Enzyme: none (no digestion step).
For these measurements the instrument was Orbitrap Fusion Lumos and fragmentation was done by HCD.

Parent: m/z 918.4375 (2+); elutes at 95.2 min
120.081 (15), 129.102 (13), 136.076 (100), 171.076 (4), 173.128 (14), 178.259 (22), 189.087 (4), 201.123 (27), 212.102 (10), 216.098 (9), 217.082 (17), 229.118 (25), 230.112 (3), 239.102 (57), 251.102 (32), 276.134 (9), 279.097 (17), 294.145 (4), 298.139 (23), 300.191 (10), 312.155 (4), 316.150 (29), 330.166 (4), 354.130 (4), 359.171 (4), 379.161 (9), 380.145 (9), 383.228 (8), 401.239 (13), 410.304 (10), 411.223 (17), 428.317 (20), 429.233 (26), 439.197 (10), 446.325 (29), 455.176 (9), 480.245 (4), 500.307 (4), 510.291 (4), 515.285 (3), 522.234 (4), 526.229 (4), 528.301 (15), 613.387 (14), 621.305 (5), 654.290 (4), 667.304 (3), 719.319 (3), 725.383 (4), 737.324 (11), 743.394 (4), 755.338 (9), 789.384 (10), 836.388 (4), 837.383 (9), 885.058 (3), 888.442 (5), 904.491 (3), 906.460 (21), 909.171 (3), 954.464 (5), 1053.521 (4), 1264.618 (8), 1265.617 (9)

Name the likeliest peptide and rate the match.
VESLVSQYFQTVTDYG
Chance of being right: 99%

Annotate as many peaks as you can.
136.076	imm Y
239.102	y2+
251.102	int. DY-CO
316.150	b3+
201.123	a2+
429.233	b4+
229.118	b2+
298.139	b3-H2O+
906.460	b8+
217.082	int. ES
411.223	b4-H2O+
279.097	int. DY
120.081	imm F
528.301	b5+
401.239	a4+
439.197	int. QYF
300.191	int. SLV
212.102	int. QT-H2O
380.145	int. TDY
276.134	int. FQ
379.161	int. SQY
216.098	int. SQ
455.176	y4+
1265.617	b11-H2O+ M+1
1264.618	b11-H2O+
888.442	b8-H2O+
312.155	int. ESL-H2O
743.394	b7+
500.307	a5+
510.291	b5-H2O+
725.383	b7-H2O+
330.166	int. ESL
526.229	int. SQYF
189.087	int. ES-CO
1053.521	b9+
354.130	y3+
230.112	int. QT

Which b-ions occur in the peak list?
b2, b3, b4, b5, b7, b8 and b9.

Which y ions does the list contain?
y2, y3 and y4.